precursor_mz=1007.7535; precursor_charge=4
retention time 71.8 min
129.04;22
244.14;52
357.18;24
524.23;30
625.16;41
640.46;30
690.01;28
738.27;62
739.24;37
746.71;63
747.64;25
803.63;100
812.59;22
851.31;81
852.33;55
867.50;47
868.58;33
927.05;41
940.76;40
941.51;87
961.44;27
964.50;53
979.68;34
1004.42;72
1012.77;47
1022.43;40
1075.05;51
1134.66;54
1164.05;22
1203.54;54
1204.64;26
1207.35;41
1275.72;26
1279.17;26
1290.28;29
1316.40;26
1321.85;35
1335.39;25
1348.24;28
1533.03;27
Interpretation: GAVISQIRSDHDVNIQFPDKNDENQDQIIITGYER (confidence 90%)
Modifications: none
Elemental formula: C172H271N51O61
Theoretical neutral mass: 4026.9671 Da
Precursor error: +4.4 ppm
Matched intensity: 55%
Cleavages seen: 16 of 34
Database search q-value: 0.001
Precursor neutral mass: 4026.985 Da
Residues the ladder does not order: G1-A2, V3-D12, P18-E23, G32-R35
Fragment ions:
mz,ion
803.63,b(15)++
851.31,y(7)
746.71,b(14)++
738.27,y(6)
852.33,y(7) 13C
964.50,y(8)
867.50,b(16)++
625.16,y(5)
1207.35,y(10)
1022.43,b(27)+++
940.76,b(17)++
739.24,y(6) 13C
979.68,b(26)+++
640.46,b(12)++
524.23,y(4)
1290.28,b(23)++
690.01,b(13)++
1533.03,b(27)++
1316.40,y(22)-H2O++
1335.39,y(11)
129.04,b(2)

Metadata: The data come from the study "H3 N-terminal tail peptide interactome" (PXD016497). The sample analysed here came from Xenopus laevis. The sample: material: egg extract; extract: biotinylated H3.3 N-terminal tail peptide pull-down, streptavidin beads. Proteolysis was carried out with trypsin. Fragmentation: HCD; instrument: Orbitrap Fusion. Fragment tolerance: 0.5 m/z.